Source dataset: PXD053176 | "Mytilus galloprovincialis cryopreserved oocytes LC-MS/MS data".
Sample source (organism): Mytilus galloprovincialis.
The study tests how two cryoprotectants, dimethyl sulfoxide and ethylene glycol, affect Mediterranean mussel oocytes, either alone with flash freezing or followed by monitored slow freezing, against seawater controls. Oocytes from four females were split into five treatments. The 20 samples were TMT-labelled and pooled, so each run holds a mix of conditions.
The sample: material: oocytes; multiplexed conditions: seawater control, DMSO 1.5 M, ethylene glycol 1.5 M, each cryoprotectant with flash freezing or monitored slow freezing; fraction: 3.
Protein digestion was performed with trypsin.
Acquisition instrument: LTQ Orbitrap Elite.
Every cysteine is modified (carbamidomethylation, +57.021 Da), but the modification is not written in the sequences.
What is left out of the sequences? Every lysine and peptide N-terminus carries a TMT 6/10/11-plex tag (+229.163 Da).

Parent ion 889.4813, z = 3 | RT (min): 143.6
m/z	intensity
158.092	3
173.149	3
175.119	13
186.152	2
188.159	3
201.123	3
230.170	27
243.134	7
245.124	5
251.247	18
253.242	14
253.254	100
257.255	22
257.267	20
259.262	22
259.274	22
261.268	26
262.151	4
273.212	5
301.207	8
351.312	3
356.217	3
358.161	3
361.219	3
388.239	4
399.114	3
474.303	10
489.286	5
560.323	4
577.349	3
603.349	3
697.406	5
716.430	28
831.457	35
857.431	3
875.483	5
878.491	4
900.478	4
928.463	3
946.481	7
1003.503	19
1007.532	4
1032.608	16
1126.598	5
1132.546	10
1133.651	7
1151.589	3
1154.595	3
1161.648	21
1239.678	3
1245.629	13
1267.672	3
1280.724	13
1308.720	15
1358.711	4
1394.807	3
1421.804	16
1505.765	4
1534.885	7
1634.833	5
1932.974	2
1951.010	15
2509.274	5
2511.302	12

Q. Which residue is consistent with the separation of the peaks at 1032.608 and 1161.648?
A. The spacing comes out at 129.040. That corresponds to glutamate (E), residue mass 129.043.

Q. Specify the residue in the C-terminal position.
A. Arginine, symbol R.

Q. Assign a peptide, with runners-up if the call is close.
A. ASTAKDEFLLEGN[Deamidated]DIELVSR
Match confidence: 99%

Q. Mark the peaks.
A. 158.09: y1-NH3; 175.12: y1; 230.17: tag ion; 243.13: LE internal; 245.12: y2-NH3; 262.15: y2; 273.21: a1; 301.21: b1; 356.22: LLE internal; 358.16: DIE internal; 361.22: y3; 388.24: b2; 474.30: y4; 489.29: b3; 560.32: b4; 603.35: y5; 716.43: y6; 831.46: y7; 946.48: y8; 1003.50: y9; 1032.61: b6; 1132.55: y10; 1133.65: a7; 1161.65: b7; 1245.63: y11; 1280.72: a8; 1308.72: b8; 1358.71: y12; 1421.80: b9; 1534.89: b10; 1634.83: y14; 1951.01: b14

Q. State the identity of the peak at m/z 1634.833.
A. Ion: y14. m/z: 1634.833. Corresponds to the last 14 residues (EFLLEGNDIELVSR), charge 1+.